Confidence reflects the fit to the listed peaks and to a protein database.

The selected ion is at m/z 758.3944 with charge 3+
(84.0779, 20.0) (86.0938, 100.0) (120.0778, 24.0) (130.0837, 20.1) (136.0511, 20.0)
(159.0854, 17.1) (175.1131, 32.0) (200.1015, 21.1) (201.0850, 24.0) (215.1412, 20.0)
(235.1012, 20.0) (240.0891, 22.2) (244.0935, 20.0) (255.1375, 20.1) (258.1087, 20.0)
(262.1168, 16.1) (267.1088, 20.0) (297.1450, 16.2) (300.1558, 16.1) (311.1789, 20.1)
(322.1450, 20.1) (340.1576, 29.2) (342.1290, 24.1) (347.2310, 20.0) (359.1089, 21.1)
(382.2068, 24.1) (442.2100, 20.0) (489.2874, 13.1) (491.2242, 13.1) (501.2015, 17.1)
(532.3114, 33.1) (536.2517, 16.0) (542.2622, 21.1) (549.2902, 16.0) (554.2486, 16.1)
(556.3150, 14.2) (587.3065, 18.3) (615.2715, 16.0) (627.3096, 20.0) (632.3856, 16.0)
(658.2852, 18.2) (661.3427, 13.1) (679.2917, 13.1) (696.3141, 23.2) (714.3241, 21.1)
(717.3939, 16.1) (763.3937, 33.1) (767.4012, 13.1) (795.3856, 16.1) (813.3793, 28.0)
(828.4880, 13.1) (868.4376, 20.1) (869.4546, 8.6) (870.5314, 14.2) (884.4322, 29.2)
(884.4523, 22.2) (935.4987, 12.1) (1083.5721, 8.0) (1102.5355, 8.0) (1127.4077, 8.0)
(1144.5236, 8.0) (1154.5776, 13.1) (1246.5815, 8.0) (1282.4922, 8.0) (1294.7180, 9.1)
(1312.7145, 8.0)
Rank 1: HEVNFSVAQAALAAFGDAIDVK
Confidence in the match: 90%
Modifications: none | Formula: C102H157N27O32 | Mass error: +5.5 ppm | Intensity explained: 29% | Neutral mass: 2272.161 Da
Interpreted peaks:
ion	m/z
Imm-L/I	86.0938
y1-NH3	130.0837
int(GDA)	244.0935
b2	267.1088
int(DAI)	300.1558
b10++	542.2622
y12-NH3++	587.3065
b13-NH3++	661.3427
b6-H2O	696.3141
b6	714.3241
b7-H2O	795.3856
b7	813.3793
b8	884.4322
y9	935.4987
b11	1154.5776

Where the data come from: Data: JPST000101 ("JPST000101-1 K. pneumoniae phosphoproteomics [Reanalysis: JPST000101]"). Source organism: Klebsiella pneumoniae. Phosphoproteomics of bacteria using a phosphopeptide enrichment protocol designed to identify over 1000 phosphopeptides from a single bacterial sample, used to define serine/threonine phosphorylation motifs. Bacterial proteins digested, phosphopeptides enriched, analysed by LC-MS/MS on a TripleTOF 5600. Conditions of this sample: extract: phosphopeptide enrichment. Protease for the digest: trypsin. Instrument for these spectra: TripleTOF 5600.